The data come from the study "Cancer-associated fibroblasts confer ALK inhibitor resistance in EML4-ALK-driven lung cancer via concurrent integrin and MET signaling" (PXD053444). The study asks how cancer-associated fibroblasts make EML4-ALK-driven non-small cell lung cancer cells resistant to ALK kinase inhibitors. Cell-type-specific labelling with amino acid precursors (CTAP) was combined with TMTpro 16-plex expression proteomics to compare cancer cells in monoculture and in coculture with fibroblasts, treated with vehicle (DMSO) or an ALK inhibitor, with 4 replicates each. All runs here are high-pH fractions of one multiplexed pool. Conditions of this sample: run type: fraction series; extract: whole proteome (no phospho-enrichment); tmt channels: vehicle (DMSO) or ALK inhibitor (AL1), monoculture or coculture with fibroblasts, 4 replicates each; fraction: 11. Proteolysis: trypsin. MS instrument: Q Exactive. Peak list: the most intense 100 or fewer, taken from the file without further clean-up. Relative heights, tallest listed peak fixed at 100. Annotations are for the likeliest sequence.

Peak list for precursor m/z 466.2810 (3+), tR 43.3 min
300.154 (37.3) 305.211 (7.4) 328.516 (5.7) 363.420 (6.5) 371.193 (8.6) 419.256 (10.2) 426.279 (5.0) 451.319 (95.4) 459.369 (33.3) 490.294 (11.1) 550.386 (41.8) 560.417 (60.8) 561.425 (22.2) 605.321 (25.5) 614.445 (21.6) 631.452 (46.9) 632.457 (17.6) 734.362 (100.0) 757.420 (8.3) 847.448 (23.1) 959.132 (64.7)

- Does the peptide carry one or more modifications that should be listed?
  Yes, namely a TMTpro tag on the N-terminus and a TMTpro tag on K7.

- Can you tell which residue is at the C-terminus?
  Lysine (K).

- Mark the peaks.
  451.32 -> y1; 550.39 -> y2; 419.26 -> b1; 490.29 -> b2; 605.32 -> b3; 734.36 -> b4; 847.45 -> b5; 305.21 -> whole tag

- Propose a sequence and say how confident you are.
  {"(+304.21)-NADELVK(+304.21)": "99%"}